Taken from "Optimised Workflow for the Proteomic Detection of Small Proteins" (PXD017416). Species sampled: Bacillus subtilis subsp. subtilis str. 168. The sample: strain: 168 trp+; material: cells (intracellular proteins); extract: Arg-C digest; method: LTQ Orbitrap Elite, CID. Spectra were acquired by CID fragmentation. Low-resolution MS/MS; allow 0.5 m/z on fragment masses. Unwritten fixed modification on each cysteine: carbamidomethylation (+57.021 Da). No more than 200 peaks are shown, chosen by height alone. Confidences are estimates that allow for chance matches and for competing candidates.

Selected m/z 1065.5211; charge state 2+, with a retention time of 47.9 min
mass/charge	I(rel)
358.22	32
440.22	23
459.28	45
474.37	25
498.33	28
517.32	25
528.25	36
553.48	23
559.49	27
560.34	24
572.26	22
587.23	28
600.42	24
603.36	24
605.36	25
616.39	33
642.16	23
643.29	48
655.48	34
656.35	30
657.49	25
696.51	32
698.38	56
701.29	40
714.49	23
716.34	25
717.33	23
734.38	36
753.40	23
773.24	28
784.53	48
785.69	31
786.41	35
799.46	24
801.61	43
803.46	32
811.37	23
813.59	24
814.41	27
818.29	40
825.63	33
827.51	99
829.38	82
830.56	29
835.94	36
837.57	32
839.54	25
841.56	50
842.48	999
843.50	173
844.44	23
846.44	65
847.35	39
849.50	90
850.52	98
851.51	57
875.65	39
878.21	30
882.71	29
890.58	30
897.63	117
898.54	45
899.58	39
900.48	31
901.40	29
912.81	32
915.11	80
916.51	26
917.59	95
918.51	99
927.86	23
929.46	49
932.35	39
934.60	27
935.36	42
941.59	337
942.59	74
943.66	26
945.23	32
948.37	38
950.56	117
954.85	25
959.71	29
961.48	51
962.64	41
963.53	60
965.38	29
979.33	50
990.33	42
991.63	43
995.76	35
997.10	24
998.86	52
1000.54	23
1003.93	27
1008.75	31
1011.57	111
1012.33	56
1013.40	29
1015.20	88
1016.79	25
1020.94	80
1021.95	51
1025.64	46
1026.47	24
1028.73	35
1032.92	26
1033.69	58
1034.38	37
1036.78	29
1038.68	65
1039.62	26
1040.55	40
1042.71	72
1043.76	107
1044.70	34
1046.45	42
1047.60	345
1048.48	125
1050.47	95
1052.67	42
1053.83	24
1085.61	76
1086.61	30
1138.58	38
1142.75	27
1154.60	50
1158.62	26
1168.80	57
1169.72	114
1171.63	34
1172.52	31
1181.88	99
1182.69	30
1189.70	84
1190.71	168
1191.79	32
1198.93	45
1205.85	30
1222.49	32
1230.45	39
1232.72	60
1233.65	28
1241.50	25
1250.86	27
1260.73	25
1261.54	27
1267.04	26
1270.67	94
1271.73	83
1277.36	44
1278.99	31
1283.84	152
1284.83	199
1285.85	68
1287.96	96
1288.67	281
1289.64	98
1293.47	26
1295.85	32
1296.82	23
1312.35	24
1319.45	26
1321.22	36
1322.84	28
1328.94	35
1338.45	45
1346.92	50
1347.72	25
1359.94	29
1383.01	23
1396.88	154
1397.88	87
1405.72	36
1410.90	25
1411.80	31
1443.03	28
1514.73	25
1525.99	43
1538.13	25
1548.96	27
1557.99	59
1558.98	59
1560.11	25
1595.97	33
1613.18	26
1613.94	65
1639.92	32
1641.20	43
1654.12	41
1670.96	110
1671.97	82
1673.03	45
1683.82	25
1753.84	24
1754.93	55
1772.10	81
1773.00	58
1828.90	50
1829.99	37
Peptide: TEEMNQ[Deamidated]IDVQVPEVGDVVK - 65%; or TEEMNQIDVQ[Deamidated]VPEVGDVVK - 15%; or TEEMN[Deamidated]QIDVQVPEVGDVVK - 15%
Positional isomers that this scan does not fully resolve.
From protein: Small ribosomal subunit protein bS1 homolog (ypfD, P38494); Location: 2-20; Taxon: Bacillus subtilis; Observed mass: 2129.028 Da
Assignments under the best match:
517.32	y5
605.36	b5
616.39	y6
716.34	b6-H2O
734.38	b6
829.38	b7-H2O
830.56	b7-H2O isotope
842.48	y8
843.50	y8 isotope
941.59	y9
942.59	y9 isotope
950.56	y17++
1015.20	y18++
1052.67	y10-NH3
1053.83	y10-NH3 isotope
1168.80	y11
1171.63	b10-H2O
1189.70	b10
1270.67	b11-H2O
1271.73	b11-H2O isotope
1283.84	y12
1288.67	b11
1289.64	b11 isotope
1396.88	y13
1397.88	y13 isotope
1514.73	b13
1525.99	y14
1639.92	y15
1670.96	b15
1671.97	b15 isotope